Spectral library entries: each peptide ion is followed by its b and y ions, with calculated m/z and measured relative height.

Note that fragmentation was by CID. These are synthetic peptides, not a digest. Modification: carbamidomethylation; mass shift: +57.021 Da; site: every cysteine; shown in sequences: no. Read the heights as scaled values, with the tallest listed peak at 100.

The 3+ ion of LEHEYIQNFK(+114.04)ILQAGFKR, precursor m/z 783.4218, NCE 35
380.193; 12 b3 / 507.304; 12 y4
509.235; 17 b4 / 578.341; 21 y5
587.856; 4 y9²⁺ / 661.391; 8 y10²⁺
672.299; 21 b5 / 706.399; 25 y6
708.849; 12 b10²⁺ / 718.412; 21 y11²⁺
765.391; 54 b11²⁺ / 819.484; 33 y7
821.933; 8 b12²⁺ / 838.983; 25 y13²⁺
913.441; 17 b7 / 920.515; 100 y14²⁺
921.481; 42 b14²⁺ / 932.568; 25 y8
985.036; 79 y15²⁺ / 1023.526; 8 b16²⁺
1027.484; 8 b8 / 1053.566; 29 y16²⁺
1087.573; 4 b17²⁺ / 1174.705; 12 y9

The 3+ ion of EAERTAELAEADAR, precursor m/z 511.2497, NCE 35
175.119; 2 y1 / 201.087; 5 b2
243.619; 1 b4²⁺ / 246.156; 14 y2
281.135; 5 y5²⁺ / 316.654; 12 y6²⁺
330.130; 1 b3 / 361.183; 26 y3
373.196; 14 y7²⁺ / 394.183; 2 b7²⁺
432.220; 54 y4 / 437.717; 5 y8²⁺
450.725; 21 b8²⁺ / 473.235; 1 y9²⁺
486.231; 42 b4 / 550.765; 31 b10²⁺
561.263; 100 y5 / 586.283; 17 b11²⁺
587.278; 3 b5 / 632.300; 41 y6
643.797; 8 b12²⁺ / 658.315; 3 b6
666.331; 5 y12²⁺ / 679.315; 1 b13²⁺
701.850; 2 y13²⁺ / 745.384; 7 y7
787.358; 6 b7 / 874.427; 3 y8
900.442; 5 b8 / 971.479; 3 b9

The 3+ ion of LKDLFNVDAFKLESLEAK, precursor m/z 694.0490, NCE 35
218.150; 12 y2 / 242.186; 2 b2
347.193; 3 y3 / 357.213; 3 b3
395.221; 1 y7²⁺ / 415.742; 1 b7²⁺
459.269; 10 y8²⁺ / 460.277; 5 y4
470.297; 2 b4 / 473.256; 4 b8²⁺
508.774; 1 b9²⁺ / 532.803; 6 y9²⁺
547.309; 15 y5 / 568.322; 33 y10²⁺
582.308; 1 b10²⁺ / 617.366; 2 b5
625.835; 7 y11²⁺ / 646.356; 3 b11²⁺
675.369; 55 y12²⁺ / 676.351; 36 y6
731.409; 13 b6 / 732.391; 6 y13²⁺
767.419; 5 b13²⁺ / 789.435; 43 y7
805.925; 36 y14²⁺ / 810.935; 6 b14²⁺
830.477; 10 b7 / 862.467; 100 y15²⁺
867.477; 5 b15²⁺ / 917.530; 18 y8
919.980; 5 y16²⁺ / 931.999; 33 b16²⁺
945.504; 15 b8 / 967.517; 9 b17²⁺
984.028; 13 y17²⁺ / 1016.541; 9 b9
1064.599; 7 y9 / 1135.636; 4 y10
1163.609; 11 b10 / 1250.663; 6 y11
1291.704; 2 b11 / 1349.731; 1 y12

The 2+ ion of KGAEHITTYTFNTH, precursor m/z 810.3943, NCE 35
257.124; 9 y2 / 371.167; 15 y3
386.203; 10 b4 / 501.256; 3 b9²⁺
518.236; 17 y4 / 523.262; 23 b5
551.780; 4 b10²⁺ / 617.796; 17 y10²⁺
619.283; 47 y5 / 625.314; 2 b11²⁺
636.346; 80 b6 / 682.336; 18 b12²⁺
717.836; 9 y12²⁺ / 732.859; 42 b13²⁺
737.394; 34 b7 / 746.347; 88 y13²⁺
782.347; 31 y6 / 838.442; 26 b8
883.394; 30 y7 / 984.442; 100 y8
1001.505; 48 b9 / 1097.526; 31 y9
1102.553; 28 b10 / 1234.585; 29 y10
1249.621; 37 b11 / 1363.628; 42 y11
1434.665; 1 y12 / 1464.712; 63 b13
1491.686; 2 y13

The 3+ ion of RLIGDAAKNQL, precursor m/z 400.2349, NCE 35
132.102; 5 y1 / 251.653; 14 y4²⁺
270.192; 1 b2 / 278.166; 2 b5²⁺
287.171; 7 y5²⁺ / 313.685; 29 b6²⁺
322.690; 8 y6²⁺ / 349.203; 21 b7²⁺
374.203; 3 y3 / 380.203; 2 y7²⁺
383.277; 20 b3 / 413.251; 2 b8²⁺
440.298; 1 b4 / 470.272; 4 b9²⁺
502.298; 17 y4 / 534.301; 100 b10²⁺
555.325; 16 b5 / 573.336; 10 y5
626.362; 12 b6 / 697.399; 1 b7

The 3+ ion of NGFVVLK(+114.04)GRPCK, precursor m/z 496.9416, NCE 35
172.072; 4 b2 / 307.143; 1 y2
309.163; 6 y5²⁺ / 319.140; 35 b3
404.196; 4 y3 / 418.208; 11 b4
430.232; 13 y6²⁺ / 436.753; 2 b7²⁺
465.264; 10 b8²⁺ / 486.774; 38 y7²⁺
517.277; 2 b5 / 536.308; 67 y8²⁺
543.314; 8 b9²⁺ / 560.297; 1 y4
585.842; 100 y9²⁺ / 617.319; 2 y5
630.361; 2 b6 / 659.377; 46 y10²⁺
671.856; 3 b11²⁺ / 687.887; 16 y11²⁺
859.457; 2 y6

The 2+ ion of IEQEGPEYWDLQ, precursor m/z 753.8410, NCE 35
243.134; 2 b2 / 260.160; 9 y2
371.193; 9 b3 / 375.187; 21 y3
500.235; 17 b4 / 557.257; 11 b5
561.267; 88 y4 / 654.309; 3 b6
724.330; 74 y5 / 783.352; 69 b7
853.373; 2 y6 / 946.415; 100 b8
950.425; 24 y7 / 1007.447; 33 y8
1132.495; 58 b9 / 1136.490; 17 y9
1247.521; 19 b10 / 1264.548; 1 y10
1360.606; 36 b11

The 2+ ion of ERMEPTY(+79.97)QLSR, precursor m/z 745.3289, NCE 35
262.151; 7 y2 / 286.151; 10 b2
372.671; 4 b6²⁺ / 373.665; 4 y5²⁺
375.235; 4 y3 / 417.191; 11 b3
424.189; 2 y6²⁺ / 472.716; 5 y7²⁺
494.186; 2 b7²⁺ / 503.294; 11 y4
537.237; 2 y8²⁺ / 546.234; 37 b4
558.215; 3 b8²⁺ / 614.757; 2 b9²⁺
643.287; 4 b5 / 658.273; 3 b10²⁺
680.808; 26 y10²⁺ / 847.371; 1 y6
944.424; 100 y7 / 987.364; 2 b7
1073.466; 18 y8 / 1115.423; 3 b8
1204.507; 15 y9 / 1228.507; 5 b9
1315.539; 2 b10

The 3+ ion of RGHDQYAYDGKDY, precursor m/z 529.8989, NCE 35
176.098; 2 b3²⁺ / 182.081; 8 y1
213.105; 1 y3²⁺ / 214.130; 1 b2
233.611; 9 b4²⁺ / 241.616; 1 y4²⁺
297.108; 53 y2 / 299.129; 3 y5²⁺
351.189; 10 b3 / 379.172; 78 b6²⁺
380.661; 11 y6²⁺ / 414.691; 100 b7²⁺
416.180; 12 y7²⁺ / 425.203; 7 y3
466.216; 30 b4 / 482.225; 41 y4
496.223; 33 b8²⁺ / 497.711; 24 y8²⁺
553.736; 29 b9²⁺ / 561.741; 4 y9²⁺
582.247; 9 b10²⁺ / 594.274; 32 b5
597.251; 48 y5 / 619.254; 4 y10²⁺
646.294; 24 b11²⁺ / 687.784; 7 y11²⁺
703.808; 20 b12²⁺ / 716.294; 18 y12²⁺
757.338; 11 b6 / 760.315; 72 y6
828.375; 18 b7 / 831.352; 37 y7
991.438; 1 b8 / 994.415; 12 y8
1106.465; 3 b9

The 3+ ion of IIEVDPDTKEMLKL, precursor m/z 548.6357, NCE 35
227.175; 6 b2 / 356.218; 2 b3
431.757; 3 y7²⁺ / 455.286; 2 b4
489.270; 1 y8²⁺ / 504.321; 4 y4
506.271; 1 b9²⁺ / 537.797; 8 y9²⁺
570.313; 2 b5 / 595.310; 4 y10²⁺
644.844; 11 y11²⁺ / 692.855; 2 b12²⁺
709.366; 100 y12²⁺ / 756.903; 2 b13²⁺
765.908; 10 y13²⁺